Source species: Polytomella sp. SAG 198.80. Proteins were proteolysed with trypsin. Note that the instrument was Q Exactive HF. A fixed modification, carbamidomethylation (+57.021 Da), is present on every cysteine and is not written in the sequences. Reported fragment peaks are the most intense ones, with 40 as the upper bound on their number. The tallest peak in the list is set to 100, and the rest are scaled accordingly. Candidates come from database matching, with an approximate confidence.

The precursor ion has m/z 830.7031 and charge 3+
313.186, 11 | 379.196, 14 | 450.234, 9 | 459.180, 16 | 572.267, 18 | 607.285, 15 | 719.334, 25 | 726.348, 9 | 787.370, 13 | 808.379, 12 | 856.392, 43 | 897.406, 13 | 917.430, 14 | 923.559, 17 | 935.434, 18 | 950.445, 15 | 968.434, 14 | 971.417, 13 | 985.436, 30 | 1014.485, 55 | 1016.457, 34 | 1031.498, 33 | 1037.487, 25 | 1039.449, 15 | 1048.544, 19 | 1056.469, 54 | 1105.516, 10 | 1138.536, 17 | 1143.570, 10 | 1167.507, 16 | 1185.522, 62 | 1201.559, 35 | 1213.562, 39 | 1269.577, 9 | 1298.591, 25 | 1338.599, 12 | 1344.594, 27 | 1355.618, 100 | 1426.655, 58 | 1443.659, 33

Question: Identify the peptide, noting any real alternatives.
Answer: QAITAAGSGCM(+15.99)AGLEAEHFISSHE 0.99

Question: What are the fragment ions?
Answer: [(1355.62, "y12"), (1185.52, "y10"), (1426.66, "y13"), (1056.47, "y9"), (856.39, "y7"), (1016.46, "b20²⁺"), (985.44, "y8"), (719.33, "y6"), (1298.59, "y11"), (572.27, "y5"), (1167.51, "y10-H2O"), (459.18, "y4"), (313.19, "b3")]

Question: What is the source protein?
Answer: Thioredoxin reductase (PPAR00522_LOCUS14287, A0A7S0V3V0, Polytomella parva), residues 299 to 322.

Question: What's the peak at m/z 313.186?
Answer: m/z 313.186, ion b3, the first 3 residues (QAI), charge 1+.